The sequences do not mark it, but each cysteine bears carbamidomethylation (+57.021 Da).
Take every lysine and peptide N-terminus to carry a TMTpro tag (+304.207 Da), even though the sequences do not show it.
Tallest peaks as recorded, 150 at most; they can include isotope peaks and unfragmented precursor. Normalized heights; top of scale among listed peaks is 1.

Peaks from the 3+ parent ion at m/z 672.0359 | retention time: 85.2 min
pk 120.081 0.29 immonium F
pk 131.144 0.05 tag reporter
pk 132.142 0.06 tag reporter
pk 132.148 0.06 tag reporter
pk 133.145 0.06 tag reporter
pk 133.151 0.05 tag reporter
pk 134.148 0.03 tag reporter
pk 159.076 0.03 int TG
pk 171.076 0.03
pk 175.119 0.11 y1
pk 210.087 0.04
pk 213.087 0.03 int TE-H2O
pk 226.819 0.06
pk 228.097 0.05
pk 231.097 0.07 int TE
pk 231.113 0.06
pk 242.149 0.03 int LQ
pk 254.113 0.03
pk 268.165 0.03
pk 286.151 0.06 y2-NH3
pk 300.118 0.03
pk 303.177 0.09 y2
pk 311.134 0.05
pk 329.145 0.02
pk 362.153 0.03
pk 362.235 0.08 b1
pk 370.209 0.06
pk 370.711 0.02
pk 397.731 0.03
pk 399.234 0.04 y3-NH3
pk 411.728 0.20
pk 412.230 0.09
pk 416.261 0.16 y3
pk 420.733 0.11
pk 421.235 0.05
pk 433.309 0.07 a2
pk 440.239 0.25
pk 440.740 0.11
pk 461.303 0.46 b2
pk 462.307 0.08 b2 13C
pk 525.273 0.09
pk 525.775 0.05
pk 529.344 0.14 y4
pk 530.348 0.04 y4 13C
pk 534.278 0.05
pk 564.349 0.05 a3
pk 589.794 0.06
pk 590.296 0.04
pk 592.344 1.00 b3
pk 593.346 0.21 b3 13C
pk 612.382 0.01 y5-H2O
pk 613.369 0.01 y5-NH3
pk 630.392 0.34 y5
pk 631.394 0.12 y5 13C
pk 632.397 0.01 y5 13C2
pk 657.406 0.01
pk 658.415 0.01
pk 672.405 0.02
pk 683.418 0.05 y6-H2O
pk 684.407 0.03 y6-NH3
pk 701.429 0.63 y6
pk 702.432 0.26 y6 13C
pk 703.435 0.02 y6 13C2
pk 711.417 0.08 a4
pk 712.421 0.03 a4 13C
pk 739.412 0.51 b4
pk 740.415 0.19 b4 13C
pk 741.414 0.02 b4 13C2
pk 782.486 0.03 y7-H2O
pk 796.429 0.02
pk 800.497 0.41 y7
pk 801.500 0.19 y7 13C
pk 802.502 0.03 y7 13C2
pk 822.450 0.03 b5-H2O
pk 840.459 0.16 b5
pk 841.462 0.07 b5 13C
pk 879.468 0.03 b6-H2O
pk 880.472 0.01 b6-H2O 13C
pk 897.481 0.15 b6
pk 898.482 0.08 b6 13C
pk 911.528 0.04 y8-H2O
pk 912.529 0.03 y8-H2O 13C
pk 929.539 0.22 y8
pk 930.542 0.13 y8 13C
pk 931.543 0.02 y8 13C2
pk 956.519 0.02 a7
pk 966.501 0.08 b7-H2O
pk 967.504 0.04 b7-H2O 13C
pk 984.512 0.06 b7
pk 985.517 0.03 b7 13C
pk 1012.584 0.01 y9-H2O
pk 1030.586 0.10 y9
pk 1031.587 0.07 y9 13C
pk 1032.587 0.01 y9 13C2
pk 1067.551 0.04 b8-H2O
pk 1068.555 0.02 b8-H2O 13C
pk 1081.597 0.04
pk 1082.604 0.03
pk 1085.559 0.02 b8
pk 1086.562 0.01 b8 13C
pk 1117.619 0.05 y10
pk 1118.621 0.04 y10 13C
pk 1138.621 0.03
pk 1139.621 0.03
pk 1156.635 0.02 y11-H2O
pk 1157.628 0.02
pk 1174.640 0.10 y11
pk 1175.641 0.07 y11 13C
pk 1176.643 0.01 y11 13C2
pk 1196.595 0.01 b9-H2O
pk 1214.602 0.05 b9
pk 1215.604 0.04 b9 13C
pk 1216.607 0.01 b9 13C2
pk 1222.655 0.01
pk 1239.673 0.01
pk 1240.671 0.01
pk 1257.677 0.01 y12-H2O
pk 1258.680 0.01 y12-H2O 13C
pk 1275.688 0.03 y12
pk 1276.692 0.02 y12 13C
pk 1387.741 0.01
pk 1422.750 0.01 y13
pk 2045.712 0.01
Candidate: GVMFTGSTEVATLLQR
P(correct): 99%
Modifications: only the fixed ones | Calculated monoisotopic mass: 2013.0890 Da | Precursor mass error: -1.5 ppm | Cleavages seen: 15 of 15 | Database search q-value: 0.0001 | Neutral mass: 2013.086 Da

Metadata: For digestion, trypsin was used. The measurements were made on Orbitrap Fusion Lumos.